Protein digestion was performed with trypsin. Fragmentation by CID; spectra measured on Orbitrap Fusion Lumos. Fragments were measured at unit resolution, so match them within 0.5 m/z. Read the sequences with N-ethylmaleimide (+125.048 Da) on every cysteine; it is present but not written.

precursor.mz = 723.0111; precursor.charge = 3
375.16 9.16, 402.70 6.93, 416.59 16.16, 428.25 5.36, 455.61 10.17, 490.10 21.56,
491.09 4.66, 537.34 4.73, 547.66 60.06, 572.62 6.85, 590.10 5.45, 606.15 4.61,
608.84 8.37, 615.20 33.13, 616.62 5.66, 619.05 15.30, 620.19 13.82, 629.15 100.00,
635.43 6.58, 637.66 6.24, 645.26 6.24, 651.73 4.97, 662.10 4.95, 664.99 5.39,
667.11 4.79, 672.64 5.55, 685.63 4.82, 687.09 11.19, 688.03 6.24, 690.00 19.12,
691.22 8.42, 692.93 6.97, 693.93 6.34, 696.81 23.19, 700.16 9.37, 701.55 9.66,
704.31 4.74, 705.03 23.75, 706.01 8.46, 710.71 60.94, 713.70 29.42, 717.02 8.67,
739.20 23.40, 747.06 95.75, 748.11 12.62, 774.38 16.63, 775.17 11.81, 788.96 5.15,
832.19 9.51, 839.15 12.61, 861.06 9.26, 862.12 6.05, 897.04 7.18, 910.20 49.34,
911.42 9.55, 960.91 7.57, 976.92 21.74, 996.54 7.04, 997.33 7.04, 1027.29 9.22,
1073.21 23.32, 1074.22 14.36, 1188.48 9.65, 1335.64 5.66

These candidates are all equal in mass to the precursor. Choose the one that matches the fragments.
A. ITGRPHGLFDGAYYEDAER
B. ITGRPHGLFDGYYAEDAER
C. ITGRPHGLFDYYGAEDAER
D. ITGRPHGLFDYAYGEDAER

C - ITGRPHGLFDYYGAEDAER.

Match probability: 99%
Peak labels: 375.16 [y3], 416.59 [b8++], 428.25 [b4], 455.61 [y8++], 490.10 [y4 or b9++], 537.34 [y9++], 547.66 [b10++], 619.05 [y5], 629.15 [b11++], 662.10 [b6], 690.00 [y6], 710.71 [b12++], 717.02 [precursor-H2O+++], 739.20 [b13++], 747.06 [y7], 748.11 [y7 iso1], 832.19 [b8], 839.15 [b15++], 897.04 [b16++], 910.20 [y8], 976.92 [y17++], 1027.29 [y18++], 1073.21 [y9], 1074.22 [y9 iso1], 1188.48 [y10]